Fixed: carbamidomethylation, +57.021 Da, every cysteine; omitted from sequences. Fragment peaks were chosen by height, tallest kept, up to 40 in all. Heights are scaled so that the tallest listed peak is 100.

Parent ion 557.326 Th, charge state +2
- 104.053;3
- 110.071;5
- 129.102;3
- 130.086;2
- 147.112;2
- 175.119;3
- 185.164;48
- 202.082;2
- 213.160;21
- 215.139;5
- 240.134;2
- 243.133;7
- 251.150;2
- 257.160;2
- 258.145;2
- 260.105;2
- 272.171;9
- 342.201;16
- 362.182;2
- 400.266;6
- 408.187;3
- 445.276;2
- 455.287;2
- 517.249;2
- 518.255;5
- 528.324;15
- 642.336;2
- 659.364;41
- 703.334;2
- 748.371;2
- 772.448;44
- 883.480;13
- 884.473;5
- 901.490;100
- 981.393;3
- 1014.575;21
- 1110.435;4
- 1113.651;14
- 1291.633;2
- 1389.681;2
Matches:
  VIEIMQKPR (prob. 99%)
Modifications: none | Chemical formula: C49H88N14O13S | Share of listed intensity explained: 86% | Backbone bonds with an ion: 8 of 8 | Neutral mass: 1112.637 Da
Assigned peaks: 104.053: immonium M, 175.119: y1, 185.164: a2, 213.160: b2, 215.139: IE-CO internal, 243.133: IE internal, 257.160: QK internal, 260.105: MQ internal, 272.171: y2, 342.201: b3, 400.266: y3, 455.287: b4, 528.324: y4, 642.336: y5-NH3, 659.364: y5, 772.448: y6, 883.480: y7-H2O, 884.473: y7-NH3, 901.490: y7, 1014.575: y8

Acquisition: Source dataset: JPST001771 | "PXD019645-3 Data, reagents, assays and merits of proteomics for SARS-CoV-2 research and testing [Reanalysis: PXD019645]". Conditions of this sample: material: cells. Enzymatic digestion was performed using trypsin. Data acquired on Orbitrap Fusion Lumos.